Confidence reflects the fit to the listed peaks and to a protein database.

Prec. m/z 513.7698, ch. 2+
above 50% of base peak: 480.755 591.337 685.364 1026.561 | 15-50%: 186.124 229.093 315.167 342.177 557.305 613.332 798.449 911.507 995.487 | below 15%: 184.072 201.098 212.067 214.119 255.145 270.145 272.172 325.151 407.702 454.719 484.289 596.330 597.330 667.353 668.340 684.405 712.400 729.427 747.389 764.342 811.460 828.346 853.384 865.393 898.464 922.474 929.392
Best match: NNLQTPSPR [high, 99%]
From protein: Laminarase-resistance protein LRE1 (LRE1, P25579)
Position in protein: 106-114
Protein's organism: Saccharomyces cerevisiae
Observed mass: 1025.525 Da
Order not fixed by the main ion series: T5-P6, P8-R9
Peak assignments: 201.098 is a2 | 212.067 is b2-NH3 | 229.093 is b2 | 255.145 is y2-NH3 | 272.172 is y2 | 325.151 is b3-NH3 | 342.177 is b3 | 557.305 is y5 | 667.353 is y6-H2O | 668.340 is b6 | 685.364 is y6 | 798.449 is y7

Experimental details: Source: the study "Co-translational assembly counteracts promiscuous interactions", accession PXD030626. Sample origin: Saccharomyces cerevisiae. The study asks whether structural motifs in yeast nucleoporins drive co-translational assembly of nuclear pore subcomplexes. Quantitative mass spectrometry of StrepII-tagged Nsp1 pull-downs compared complex composition between Nup57 wild-type and Nup57 mutant strains (alpha-beta domain deletion and CCS1 chimeras with Nup82). The sample: material: affinity pull-down eluate. The digest was prepared with trypsin. Instrument: Orbitrap Fusion Lumos. Fragments with a clear isotope pattern were recalculated as singly charged ions.